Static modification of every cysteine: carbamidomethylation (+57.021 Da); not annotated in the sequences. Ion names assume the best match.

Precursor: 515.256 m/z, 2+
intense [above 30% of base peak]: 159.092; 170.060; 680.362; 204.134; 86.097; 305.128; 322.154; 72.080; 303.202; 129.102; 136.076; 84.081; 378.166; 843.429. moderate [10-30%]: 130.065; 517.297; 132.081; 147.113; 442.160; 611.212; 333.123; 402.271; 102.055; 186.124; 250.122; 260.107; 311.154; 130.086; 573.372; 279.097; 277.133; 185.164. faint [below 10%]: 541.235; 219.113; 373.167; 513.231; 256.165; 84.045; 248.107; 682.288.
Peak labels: y1 at 147.113, y2 at 204.134, y3 at 303.202, y4 at 402.271, y5 at 517.297, y6 at 680.362, y7 at 843.429, y1-H2O at 129.102, y1-NH3 at 130.086, y2-H2O at 186.124, a2 at 322.154, int. VVG at 256.165, int. YD at 279.097, int. YDV at 378.166, int. YYD at 442.160, V immonium at 72.080, K-NH3 immonium at 84.081, Y immonium at 136.076, W immonium at 159.092
Candidate: WYYDVVGK
Confidence: high
Formula: C51H68N10O13 | Explained intensity: 61% | Bond coverage: 7 of 7 | Protein match: Acetyl-coenzyme A synthetase (SMACR_04207, A0A8S8ZCQ0) | Precursor neutral mass: 1028.497 Da

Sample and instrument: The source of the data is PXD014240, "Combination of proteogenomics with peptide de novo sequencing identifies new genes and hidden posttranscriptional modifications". Material from Sordaria macrospora was analysed. Experimental condition: strain: R19027 (wild type); genotype: wild type; genome: PRJNA391581; material: mycelium; time: 7 days; medium: BMM liquid medium; method: trypsin digestion, pH 8. Proteins were digested with trypsin.